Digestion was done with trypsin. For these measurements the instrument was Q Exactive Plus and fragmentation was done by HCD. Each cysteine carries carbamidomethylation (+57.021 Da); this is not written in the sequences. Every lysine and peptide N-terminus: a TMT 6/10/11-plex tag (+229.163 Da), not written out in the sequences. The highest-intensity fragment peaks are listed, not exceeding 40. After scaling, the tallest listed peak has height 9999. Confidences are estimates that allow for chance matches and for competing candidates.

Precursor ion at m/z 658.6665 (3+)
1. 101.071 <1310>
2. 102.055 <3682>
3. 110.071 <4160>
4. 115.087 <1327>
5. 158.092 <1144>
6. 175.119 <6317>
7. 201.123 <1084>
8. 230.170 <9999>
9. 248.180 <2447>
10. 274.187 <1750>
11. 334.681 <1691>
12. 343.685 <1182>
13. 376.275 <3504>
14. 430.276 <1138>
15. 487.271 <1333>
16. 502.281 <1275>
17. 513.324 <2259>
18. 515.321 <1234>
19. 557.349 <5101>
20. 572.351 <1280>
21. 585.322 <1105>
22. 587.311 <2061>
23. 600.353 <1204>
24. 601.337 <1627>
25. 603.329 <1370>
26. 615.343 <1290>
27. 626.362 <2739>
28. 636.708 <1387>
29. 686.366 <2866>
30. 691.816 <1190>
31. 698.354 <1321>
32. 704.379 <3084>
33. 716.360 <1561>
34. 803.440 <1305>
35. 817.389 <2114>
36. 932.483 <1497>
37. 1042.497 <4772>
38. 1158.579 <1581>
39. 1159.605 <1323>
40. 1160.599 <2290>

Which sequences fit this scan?
NSATTVEPQNNWEVR, firm, 99%

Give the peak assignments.
101.071 immonium Q
102.055 immonium E
158.092 y1-NH3+
175.119 y1+
230.170 intact tag
274.187 y2+
502.281 b3+
585.322 b4-H2O+
603.329 b4+
686.366 b5-H2O+
704.379 b5+
803.440 b6+
817.389 y6+
932.483 b7+
1042.497 y8+

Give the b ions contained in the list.
b3, b4, b5, b6 and b7.

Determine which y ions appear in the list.
y1, y2, y6 and y8.

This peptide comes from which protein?
DNA-dependent protein kinase catalytic subunit (PRKDC, Q8QGX4), residues 798 to 812.